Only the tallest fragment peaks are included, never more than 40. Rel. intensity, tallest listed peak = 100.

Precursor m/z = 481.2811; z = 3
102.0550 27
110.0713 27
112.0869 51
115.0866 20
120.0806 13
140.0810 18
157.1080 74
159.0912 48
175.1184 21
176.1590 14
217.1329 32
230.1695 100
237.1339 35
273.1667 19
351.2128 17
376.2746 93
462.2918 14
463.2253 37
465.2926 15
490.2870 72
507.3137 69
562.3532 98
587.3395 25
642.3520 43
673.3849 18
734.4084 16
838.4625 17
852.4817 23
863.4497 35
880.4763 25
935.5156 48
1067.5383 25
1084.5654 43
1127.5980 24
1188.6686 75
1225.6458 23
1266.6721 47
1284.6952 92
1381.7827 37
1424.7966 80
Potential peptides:
1. RPPRPFEWK[+229.1629] (prob. 99%)
Chemical formula: C66[13C]4H105N18[15N]O14
Calculated monoisotopic mass: 1440.8193 Da
Cleavages seen: 6 of 8
Protein: Uncharacterized protein (NEMVEDRAFT_v1g243450, A7S7W7)
Taxon: Nematostella vectensis
Measured neutral mass: 1440.821 Da
Order not fixed by the main ion series: R1-P2, F6-E7
Fragment ions:
102.0550 27 immonium E
110.0713 27 unknown
112.0869 51 immonium R-NH3
115.0866 20 unknown
120.0806 13 immonium F
140.0810 18 unknown
157.1080 74 unknown
159.0912 48 immonium W
175.1184 21 unknown
176.1590 14 unknown
217.1329 32 unknown
230.1695 100 intact tag
237.1339 35 b2-NH3
273.1667 19 y2-NH3(2+)
351.2128 17 b3
376.2746 93 y1
462.2918 14 unknown
463.2253 37 unknown
465.2926 15 unknown
490.2870 72 b4-NH3
507.3137 69 b4
562.3532 98 y2
587.3395 25 b5-NH3
642.3520 43 unknown
673.3849 18 y3-H2O
734.4084 16 b6-NH3
838.4625 17 y4
852.4817 23 a7
863.4497 35 b7-NH3
880.4763 25 b7
935.5156 48 y5
1067.5383 25 unknown
1084.5654 43 unknown
1127.5980 24 unknown
1188.6686 75 y7
1225.6458 23 unknown
1266.6721 47 unknown
1284.6952 92 unknown
1381.7827 37 unknown
1424.7966 80 unknown

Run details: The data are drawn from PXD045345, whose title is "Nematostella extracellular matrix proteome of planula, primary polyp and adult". The sample derives from Nematostella vectensis. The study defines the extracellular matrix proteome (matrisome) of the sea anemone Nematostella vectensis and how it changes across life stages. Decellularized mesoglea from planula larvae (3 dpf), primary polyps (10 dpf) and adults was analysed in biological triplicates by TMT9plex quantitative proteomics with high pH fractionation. The sample: material: decellularized mesoglea (extracellular matrix). Digestion of the proteins employed trypsin. Measurements were performed with Q Exactive as the instrument.